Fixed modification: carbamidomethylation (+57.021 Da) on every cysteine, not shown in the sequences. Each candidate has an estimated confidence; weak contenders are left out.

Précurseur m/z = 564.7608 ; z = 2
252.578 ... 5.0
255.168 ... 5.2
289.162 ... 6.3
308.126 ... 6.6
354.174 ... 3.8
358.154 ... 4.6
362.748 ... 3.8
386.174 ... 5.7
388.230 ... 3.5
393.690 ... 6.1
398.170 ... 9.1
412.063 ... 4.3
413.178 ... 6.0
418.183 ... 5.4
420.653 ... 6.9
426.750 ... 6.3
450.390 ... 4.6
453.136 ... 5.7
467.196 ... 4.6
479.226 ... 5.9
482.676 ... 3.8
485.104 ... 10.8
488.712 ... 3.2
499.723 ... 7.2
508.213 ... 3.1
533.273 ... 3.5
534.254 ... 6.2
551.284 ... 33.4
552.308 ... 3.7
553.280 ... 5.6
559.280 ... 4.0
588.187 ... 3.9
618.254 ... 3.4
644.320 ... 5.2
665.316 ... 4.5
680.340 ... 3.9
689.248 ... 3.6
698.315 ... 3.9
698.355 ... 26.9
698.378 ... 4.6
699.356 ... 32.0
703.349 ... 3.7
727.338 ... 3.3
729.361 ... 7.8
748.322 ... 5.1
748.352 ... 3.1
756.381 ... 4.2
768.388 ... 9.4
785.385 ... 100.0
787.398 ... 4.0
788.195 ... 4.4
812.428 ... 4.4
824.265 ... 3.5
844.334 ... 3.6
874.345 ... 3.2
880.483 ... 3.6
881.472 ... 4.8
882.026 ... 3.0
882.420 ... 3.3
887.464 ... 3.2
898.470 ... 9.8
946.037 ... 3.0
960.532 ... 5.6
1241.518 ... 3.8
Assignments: [(289.162, "y2"), (388.230, "y3"), (398.170, "internal SFY"), (534.254, "y4-NH3"), (551.284, "y4"), (698.355, "y5"), (785.385, "y6"), (880.483, "y7-H2O"), (898.470, "y7")]
Proposed peptides:
1. DDLSFYVNR | 0.99
Chemical formula: C50H73N13O17 | Calculated monoisotopic mass: 1127.5247 Da | Precursor error: -15.7 ppm | Share of listed intensity explained: 41% | Bonds covered: 6 of 8

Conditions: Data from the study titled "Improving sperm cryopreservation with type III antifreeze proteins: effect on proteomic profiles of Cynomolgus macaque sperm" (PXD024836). Sample details: organism: Macaca fascicularis; material: sperm. Digestion was done with trypsin. Source instrument: timsTOF Pro.